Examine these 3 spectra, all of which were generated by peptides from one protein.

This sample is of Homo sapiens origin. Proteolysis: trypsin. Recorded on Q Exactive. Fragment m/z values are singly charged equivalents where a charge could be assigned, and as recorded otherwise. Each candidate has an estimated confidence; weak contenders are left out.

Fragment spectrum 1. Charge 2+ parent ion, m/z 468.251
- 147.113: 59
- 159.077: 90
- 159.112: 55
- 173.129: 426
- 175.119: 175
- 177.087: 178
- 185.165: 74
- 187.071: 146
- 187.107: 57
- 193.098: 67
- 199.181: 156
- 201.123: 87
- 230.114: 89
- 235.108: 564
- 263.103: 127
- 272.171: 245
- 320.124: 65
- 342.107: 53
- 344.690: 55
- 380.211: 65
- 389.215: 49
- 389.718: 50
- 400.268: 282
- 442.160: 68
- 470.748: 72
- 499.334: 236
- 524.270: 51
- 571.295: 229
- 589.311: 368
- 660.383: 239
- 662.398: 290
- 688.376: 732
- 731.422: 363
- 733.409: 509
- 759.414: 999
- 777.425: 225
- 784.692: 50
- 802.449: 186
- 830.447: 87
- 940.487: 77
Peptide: SRPFTVAAS - 95%
Assignments:
- 147.113: 59 (?)
- 159.077: 90 (y2-H2O)
- 159.112: 55 (?)
- 173.129: 426 (?)
- 175.119: 175 (?)
- 177.087: 178 (y2)
- 185.165: 74 (?)
- 187.071: 146 (?)
- 187.107: 57 (?)
- 193.098: 67 (?)
- 199.181: 156 (?)
- 201.123: 87 (?)
- 230.114: 89 (y3-H2O)
- 235.108: 564 (?)
- 263.103: 127 (?)
- 272.171: 245 (?)
- 320.124: 65 (?)
- 342.107: 53 (?)
- 344.690: 55 (b6++)
- 380.211: 65 (b7++)
- 389.215: 49 (?)
- 389.718: 50 (?)
- 400.268: 282 (?)
- 442.160: 68 (?)
- 470.748: 72 (?)
- 499.334: 236 (?)
- 524.270: 51 (?)
- 571.295: 229 (b5-H2O)
- 589.311: 368 (b5)
- 660.383: 239 (a6)
- 662.398: 290 (?)
- 688.376: 732 (b6)
- 731.422: 363 (a7)
- 733.409: 509 (?)
- 759.414: 999 (b7)
- 777.425: 225 (?)
- 784.692: 50 (?)
- 802.449: 186 (?)
- 830.447: 87 (b8)
- 940.487: 77 (?)

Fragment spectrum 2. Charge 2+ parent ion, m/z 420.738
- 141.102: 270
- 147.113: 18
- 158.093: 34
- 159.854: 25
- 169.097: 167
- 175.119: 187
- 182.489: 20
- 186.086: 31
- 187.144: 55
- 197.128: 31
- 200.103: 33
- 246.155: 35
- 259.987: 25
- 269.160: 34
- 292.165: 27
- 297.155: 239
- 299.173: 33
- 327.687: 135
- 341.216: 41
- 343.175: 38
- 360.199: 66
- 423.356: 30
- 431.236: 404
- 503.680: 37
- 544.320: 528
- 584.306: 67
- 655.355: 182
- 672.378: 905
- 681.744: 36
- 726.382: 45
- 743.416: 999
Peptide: PAQLANAR - 99%
Assignments:
- 141.102: 270 (a2)
- 147.113: 18 (?)
- 158.093: 34 (y1-NH3)
- 159.854: 25 (?)
- 169.097: 167 (b2)
- 175.119: 187 (y1)
- 182.489: 20 (?)
- 186.086: 31 (int(AN))
- 187.144: 55 (?)
- 197.128: 31 (?)
- 200.103: 33 (int(AQ))
- 246.155: 35 (y2)
- 259.987: 25 (?)
- 269.160: 34 (a3)
- 292.165: 27 (?)
- 297.155: 239 (b3)
- 299.173: 33 (int(LAN))
- 327.687: 135 (?)
- 341.216: 41 (?)
- 343.175: 38 (y3-NH3)
- 360.199: 66 (y3)
- 423.356: 30 (?)
- 431.236: 404 (y4)
- 503.680: 37 (?)
- 544.320: 528 (y5)
- 584.306: 67 (?)
- 655.355: 182 (y6-NH3)
- 672.378: 905 (y6)
- 681.744: 36 (?)
- 726.382: 45 (y7-NH3)
- 743.416: 999 (y7)

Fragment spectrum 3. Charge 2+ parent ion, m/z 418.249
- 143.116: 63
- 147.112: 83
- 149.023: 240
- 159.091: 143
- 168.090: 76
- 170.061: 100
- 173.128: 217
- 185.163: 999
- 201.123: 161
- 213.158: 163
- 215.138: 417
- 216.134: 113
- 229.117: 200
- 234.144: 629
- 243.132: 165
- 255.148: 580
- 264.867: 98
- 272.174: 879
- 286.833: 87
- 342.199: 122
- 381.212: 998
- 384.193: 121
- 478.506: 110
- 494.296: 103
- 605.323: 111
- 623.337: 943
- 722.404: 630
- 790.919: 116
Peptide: IVEIFSK - 99%
Assignments:
- 143.116: 63 (?)
- 147.112: 83 (y1)
- 149.023: 240 (?)
- 159.091: 143 (?)
- 168.090: 76 (?)
- 170.061: 100 (?)
- 173.128: 217 (?)
- 185.163: 999 (a2)
- 201.123: 161 (int(VE-CO))
- 213.158: 163 (b2)
- 215.138: 417 (int(EI-CO))
- 216.134: 113 (y2-H2O)
- 229.117: 200 (int(VE))
- 234.144: 629 (y2)
- 243.132: 165 (int(EI))
- 255.148: 580 (?)
- 264.867: 98 (?)
- 272.174: 879 (?)
- 286.833: 87 (?)
- 342.199: 122 (b3)
- 381.212: 998 (y3)
- 384.193: 121 (?)
- 478.506: 110 (?)
- 494.296: 103 (y4)
- 605.323: 111 (y5-H2O)
- 623.337: 943 (y5)
- 722.404: 630 (y6)
- 790.919: 116 (?)

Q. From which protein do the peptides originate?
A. LIM domain and actin-binding protein 1 (LIMA1, Q9UHB6).

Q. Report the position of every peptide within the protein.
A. IVEIFSK (34-40), PAQLANAR (478-485), SRPFTVAAS (588-596).

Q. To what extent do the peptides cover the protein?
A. They cover 24 of 759 residues (3%).